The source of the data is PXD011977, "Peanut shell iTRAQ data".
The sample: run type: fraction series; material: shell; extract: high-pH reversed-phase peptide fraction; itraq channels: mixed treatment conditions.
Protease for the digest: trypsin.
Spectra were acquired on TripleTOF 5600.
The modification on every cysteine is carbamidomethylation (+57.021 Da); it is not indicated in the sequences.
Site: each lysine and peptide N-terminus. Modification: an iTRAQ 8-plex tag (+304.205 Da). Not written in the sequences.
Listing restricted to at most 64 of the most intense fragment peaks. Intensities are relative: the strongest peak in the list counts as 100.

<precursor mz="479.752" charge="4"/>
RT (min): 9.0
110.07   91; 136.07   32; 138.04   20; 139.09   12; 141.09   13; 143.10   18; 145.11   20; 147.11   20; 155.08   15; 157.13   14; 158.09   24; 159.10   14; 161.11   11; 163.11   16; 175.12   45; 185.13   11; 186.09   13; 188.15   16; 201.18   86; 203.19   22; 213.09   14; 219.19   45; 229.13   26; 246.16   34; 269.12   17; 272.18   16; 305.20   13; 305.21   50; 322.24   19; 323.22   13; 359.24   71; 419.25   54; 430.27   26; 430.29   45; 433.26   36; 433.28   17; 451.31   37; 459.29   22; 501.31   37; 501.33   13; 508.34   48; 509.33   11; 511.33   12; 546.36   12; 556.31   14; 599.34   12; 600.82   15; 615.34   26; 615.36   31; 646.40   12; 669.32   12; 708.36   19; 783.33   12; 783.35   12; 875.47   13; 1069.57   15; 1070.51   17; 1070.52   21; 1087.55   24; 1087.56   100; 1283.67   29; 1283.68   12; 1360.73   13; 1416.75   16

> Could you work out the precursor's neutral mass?
M = (m/z − 1.00728) × 4 = 1914.979 Da.

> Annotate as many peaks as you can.
175.12 = y(1) +R, 246.16 = y(2) +A, 359.24 = y(3) +L, 430.29 = y(4) +A, 501.31 = y(5) +A, 615.36 = y(6) +N, 599.34 = y(11)++, 1360.73 = y(12) +Y, 419.25 = b(1) +N, 556.31 = b(2) +H, 875.47 = b(4) +YR, 1087.56 = b(6) +PD, 600.82 = b(7)++ +L, 708.36 = b(9)++ +TN, 158.09 = y(1)-NH3, 229.13 = y(2)-NH3, 1069.57 = b(6)-H2O, 1070.52 = b(6)-NH3, 1283.68 = b(8)-H2O, 157.13 = internal AL-CO, 185.13 = internal AL, 186.09 = internal NA, 213.09 = internal PD, 110.07 = imm(H), 136.07 = imm(Y)

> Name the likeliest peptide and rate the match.
NHYRPDLTNAALAR (confidence 0.99)

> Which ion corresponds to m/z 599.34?
The peak at m/z 599.34 is the ion y(11)++, which here means the last 11 residues (RPDLTNAALAR), charge 2+.

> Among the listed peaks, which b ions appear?
b1, b2, b4, b6, b7 and b9.

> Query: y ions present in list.
y1, y2, y3, y4, y5, y6, y11 and y12.

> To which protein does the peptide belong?
60S ribosomal protein (Ahy_B09g095098, A0A444XCX8), residues 124 to 137 (other genes whose proteins hold it: 1).